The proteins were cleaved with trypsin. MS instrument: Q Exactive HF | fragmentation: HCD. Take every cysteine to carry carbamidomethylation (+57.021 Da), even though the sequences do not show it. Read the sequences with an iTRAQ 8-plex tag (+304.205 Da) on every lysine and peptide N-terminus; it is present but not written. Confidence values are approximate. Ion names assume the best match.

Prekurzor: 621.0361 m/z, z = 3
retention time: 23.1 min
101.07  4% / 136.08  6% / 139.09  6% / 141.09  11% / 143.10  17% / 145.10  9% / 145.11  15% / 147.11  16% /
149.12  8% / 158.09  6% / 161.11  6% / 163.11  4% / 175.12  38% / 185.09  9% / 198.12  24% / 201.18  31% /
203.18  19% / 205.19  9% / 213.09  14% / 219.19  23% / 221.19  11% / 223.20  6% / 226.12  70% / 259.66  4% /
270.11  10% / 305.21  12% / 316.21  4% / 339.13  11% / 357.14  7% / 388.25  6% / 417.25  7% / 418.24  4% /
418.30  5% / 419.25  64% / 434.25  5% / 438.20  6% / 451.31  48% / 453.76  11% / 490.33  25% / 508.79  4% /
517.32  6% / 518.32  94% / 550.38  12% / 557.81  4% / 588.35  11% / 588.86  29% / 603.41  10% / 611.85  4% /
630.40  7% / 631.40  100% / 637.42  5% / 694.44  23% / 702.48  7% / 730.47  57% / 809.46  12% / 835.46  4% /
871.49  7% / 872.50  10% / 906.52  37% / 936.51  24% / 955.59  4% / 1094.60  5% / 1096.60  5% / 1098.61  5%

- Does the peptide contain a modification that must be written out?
  None.

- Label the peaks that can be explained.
  101.07 is imm(Q), 185.09 is internal PD-CO, 198.12 is internal PQ-CO, 213.09 is internal PD, 226.12 is internal PQ, 270.11 is internal PDG, 305.21 is whole tag, 357.14 is internal PDGS, 419.25 is b1, 438.20 is internal PQPD, 451.31 is y1, 453.76 is y6++, 490.33 is a2, 508.79 is y7-H2O++, 518.32 is b2, 550.38 is y2, 557.81 is y8-NH3++, 603.41 is a3, 631.40 is b3, 637.42 is y3, 694.44 is y4, 702.48 is a4, 730.47 is b4, 809.46 is y5, 906.52 is y6

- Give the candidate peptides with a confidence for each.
  NVLVPQPDGSVK (prob. 0.99)

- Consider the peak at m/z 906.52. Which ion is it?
  Peak at m/z 906.52, assigned y6: the last 6 residues (PDGSVK), charge 1+.

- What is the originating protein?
  Pyruvate/2-oxoglutarate dehydrogenase complex,dihydrolipoamide dehydrogenase (E3) component (MAE_46800, B0JUQ4), residues 102 to 113.

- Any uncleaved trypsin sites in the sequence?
  No, none.

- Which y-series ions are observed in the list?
  y1, y2, y3, y4, y5 and y6.